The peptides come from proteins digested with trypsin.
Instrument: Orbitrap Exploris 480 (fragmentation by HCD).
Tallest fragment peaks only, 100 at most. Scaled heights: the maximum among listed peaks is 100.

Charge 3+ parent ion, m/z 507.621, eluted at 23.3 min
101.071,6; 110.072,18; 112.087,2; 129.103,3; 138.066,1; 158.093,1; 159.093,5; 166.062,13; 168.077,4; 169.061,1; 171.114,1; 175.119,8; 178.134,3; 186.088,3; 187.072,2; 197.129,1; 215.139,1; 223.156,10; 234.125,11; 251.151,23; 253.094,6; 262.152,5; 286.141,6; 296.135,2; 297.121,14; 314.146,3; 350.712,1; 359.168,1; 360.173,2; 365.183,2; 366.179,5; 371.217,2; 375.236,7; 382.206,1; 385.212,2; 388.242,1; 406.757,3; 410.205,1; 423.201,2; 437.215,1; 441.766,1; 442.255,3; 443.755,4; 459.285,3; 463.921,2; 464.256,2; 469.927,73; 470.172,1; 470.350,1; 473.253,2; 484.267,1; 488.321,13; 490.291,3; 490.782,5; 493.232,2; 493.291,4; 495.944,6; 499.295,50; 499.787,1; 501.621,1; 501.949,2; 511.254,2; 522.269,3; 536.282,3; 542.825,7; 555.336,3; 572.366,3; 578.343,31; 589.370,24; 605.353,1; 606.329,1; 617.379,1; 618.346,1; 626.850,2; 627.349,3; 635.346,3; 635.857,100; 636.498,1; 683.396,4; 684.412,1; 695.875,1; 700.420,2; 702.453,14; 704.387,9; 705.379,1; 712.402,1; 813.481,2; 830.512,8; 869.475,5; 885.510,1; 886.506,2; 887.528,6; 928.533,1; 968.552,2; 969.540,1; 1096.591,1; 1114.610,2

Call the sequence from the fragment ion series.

The precursor m/z of 507.621 at charge 3+ translates to a neutral mass of 1519.841 Da.

For the y series, read from the C-terminus and start from water plus a proton (19.018):
y1 175.119: +156.101 = R
y3 388.242: +213.123 = a gap that may be G + R, or N + V (this step gives no order)
y4 459.285: +71.043 = A
y5 572.366: +113.081 = L/I
y6 700.420: +128.054 = Q
y7 886.506: +186.086 = W
Subtract the last y ion from the whole peptide (MH+): 634.34 = unidentified residues

b series, N-terminal end first, starting from the mass of a proton (1.007):
b2 251.151: +250.144 = a gap that may be H + L/I (this step gives no order)
b3 366.179: +115.028 = D
b4 437.215: +71.036 = A
b5 536.282: +99.067 = V
b6 635.346: +99.064 = V

What the steps support is <250.144>DAVVWQLA<213.123>R; they leave the rest open. Read L as L or I.

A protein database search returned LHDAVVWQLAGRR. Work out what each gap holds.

250.144 = LH (calculated 250.143)
213.123 = GR (calculated 213.123)
The peptide's calculated mass is 1519.837 Da.

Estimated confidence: 99%
Labelled peaks: 175.119 [y1], 388.242 [y3], 459.285 [y4], 572.366 [y5], 700.420 [y6], 350.712 [y6^2], 886.506 [y7], 443.755 [y7^2], 493.291 [y8^2], 542.825 [y9^2], 578.343 [y10^2], 635.857 [y11^2], 704.387 [y12^2], 469.927 [y12^3], 251.151 [b2], 366.179 [b3], 437.215 [b4], 536.282 [b5], 635.346 [b6], 158.093 [y1-NH3], 371.217 [y3-NH3], 442.255 [y4-NH3], 555.336 [y5-NH3], 683.396 [y6-NH3], 869.475 [y7-NH3], 968.552 [y8-NH3], 626.850 [y11-H2O^2], 627.349 [y11-NH3^2], 695.875 [y12-NH3^2], 223.156 [a2], 501.621 [parent-H2O^3], 501.949 [parent-NH3^3], 171.114 [internal AV], 187.072 [internal DA], 253.094 [internal HD], 286.141 [internal DAV], 385.212 [internal DAVV], 423.201 [internal HDAV], 101.071 [Q immonium], 110.072 [H immonium], 112.087 [R-NH3 immonium], 159.093 [W immonium]